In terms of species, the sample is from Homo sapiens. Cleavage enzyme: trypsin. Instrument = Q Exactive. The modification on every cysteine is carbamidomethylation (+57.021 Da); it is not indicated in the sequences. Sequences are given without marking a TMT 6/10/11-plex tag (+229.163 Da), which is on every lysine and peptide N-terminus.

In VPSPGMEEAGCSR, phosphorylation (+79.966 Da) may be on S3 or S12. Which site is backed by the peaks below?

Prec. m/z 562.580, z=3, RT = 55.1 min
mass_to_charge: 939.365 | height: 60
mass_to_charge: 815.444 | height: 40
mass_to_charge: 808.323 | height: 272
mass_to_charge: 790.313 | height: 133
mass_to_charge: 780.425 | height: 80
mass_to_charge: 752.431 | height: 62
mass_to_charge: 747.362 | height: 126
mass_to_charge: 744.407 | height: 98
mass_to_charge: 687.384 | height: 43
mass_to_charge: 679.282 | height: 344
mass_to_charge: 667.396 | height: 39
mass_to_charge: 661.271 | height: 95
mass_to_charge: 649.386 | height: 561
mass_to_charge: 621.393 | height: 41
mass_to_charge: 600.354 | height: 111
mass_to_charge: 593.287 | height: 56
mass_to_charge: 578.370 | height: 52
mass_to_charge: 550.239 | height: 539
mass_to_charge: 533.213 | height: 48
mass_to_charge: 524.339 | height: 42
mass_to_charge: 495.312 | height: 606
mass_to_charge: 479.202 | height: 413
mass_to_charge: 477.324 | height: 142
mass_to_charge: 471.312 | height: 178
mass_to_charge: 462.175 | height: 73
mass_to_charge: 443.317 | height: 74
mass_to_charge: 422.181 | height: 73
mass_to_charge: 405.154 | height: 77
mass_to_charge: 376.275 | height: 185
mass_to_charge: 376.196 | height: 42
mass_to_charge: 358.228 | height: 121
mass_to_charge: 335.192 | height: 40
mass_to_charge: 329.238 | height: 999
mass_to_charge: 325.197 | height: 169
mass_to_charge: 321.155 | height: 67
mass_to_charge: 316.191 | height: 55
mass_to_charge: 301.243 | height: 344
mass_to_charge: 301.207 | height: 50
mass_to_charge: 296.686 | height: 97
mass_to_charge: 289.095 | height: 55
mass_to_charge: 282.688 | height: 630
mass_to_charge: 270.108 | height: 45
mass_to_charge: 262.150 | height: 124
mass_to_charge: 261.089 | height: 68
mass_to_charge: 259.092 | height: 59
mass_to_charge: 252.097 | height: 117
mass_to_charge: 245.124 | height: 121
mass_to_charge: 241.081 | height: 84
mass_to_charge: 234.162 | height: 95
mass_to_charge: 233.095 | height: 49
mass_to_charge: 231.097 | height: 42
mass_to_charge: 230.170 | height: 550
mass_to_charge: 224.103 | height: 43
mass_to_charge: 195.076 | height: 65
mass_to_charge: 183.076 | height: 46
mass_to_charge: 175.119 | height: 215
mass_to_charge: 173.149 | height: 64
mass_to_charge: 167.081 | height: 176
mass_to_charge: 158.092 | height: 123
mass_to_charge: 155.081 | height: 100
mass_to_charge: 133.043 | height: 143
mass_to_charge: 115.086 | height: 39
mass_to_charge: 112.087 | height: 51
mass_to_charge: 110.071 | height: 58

S3, not S12, is consistent with y4 at 479.202, y5 at 550.239 and y6 at 679.282. Site assignment: S3 (VPS[+79.9663]PGMEEAGCSR).

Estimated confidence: secure
Assigned peaks:
ion	m/z
R-NH3 immonium	112.087
C(cam) immonium	133.043
internal PG	155.081
y1-NH3	158.092
y1	175.119
tag ion	230.170
y4-H2O++	231.097
internal ME-CO	233.095
internal EE-H2O	241.081
y2-NH3	245.124
internal EE	259.092
internal ME	261.089
y2	262.150
internal AGC	289.095
a1	301.243
b1	329.238
y3-NH3	405.154
y3	422.181
y4-NH3	462.175
y4	479.202
b3-H3PO4	495.312
y5-NH3	533.213
y5	550.239
b3	593.287
b5-H3PO4	649.386
y6-H2O	661.271
y6	679.282
b5	747.362
b6-H3PO4	780.425
y7-H2O	790.313
y7	808.323
y8	939.365